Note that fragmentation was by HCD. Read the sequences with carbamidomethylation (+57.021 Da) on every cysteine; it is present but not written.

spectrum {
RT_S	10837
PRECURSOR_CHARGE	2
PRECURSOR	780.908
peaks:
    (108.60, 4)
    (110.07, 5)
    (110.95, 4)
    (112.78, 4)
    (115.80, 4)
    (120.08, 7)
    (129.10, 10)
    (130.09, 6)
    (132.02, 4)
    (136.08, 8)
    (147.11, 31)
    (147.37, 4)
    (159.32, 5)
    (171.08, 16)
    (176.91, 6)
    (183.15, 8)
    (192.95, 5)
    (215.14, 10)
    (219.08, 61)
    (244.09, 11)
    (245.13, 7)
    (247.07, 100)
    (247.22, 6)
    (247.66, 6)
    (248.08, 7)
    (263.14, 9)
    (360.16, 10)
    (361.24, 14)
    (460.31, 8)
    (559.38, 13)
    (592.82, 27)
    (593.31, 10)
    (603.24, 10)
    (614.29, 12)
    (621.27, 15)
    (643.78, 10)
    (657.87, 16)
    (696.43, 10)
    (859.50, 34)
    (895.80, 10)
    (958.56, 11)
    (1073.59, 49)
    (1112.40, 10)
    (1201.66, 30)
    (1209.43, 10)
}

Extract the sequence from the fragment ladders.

The neutral mass of the precursor (m/z 780.908, 2+) is 1559.801 Da.

Reading the y ions from the C-terminus, with water plus a proton (19.018) as the start:
y1 147.11: +128.09 = K
y3 361.24: +214.13 = tentatively L/I + T, order unknown
y4 460.31: +99.07 = V
y5 559.38: +99.07 = V
y6 696.43: +137.05 = H
y7 859.50: +163.07 = Y
y8 958.56: +99.06 = V
y9 1073.59: +115.03 = D
y10 1201.66: +128.07 = Q
Gap from the last y ion to MH+: 359.15 = a gap (residues unknown)

Here is the b series, read from the N-terminus and starting from a proton (1.007):
b2 247.07: +246.06 = tentatively D + M, order unknown
b3 360.16: +113.09 = L/I
b5 603.24: +243.08 = tentatively D + Q, or E + N, order unknown

Putting the steps together: [246.06 Da]LQDVYHVV[214.13 Da]K. This is not a full sequence. Any L could be I.

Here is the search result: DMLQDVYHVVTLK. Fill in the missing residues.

DM weighs 246.067, for the gap of 246.06.
TL weighs 214.132, for the gap of 214.13.
Total: 1559.802 Da calculated, 1559.801 Da from the precursor.

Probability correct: 99%
Identified fragments:
147.11: y1 +K
361.24: y3 +TL
460.31: y4 +V
559.38: y5 +V
696.43: y6 +H
859.50: y7 +Y
958.56: y8 +V
1073.59: y9 +D
1201.66: y10 +Q
657.87: y11^2 +L
247.07: b2 +DM
360.16: b3 +L
603.24: b5 +QD
129.10: y1-H2O
130.09: y1-NH3
592.82: y10-NH3^2
219.08: a2
215.14: int(TL)
244.09: int(QD)
263.14: int(VY)
110.07: immonium H
136.08: immonium Y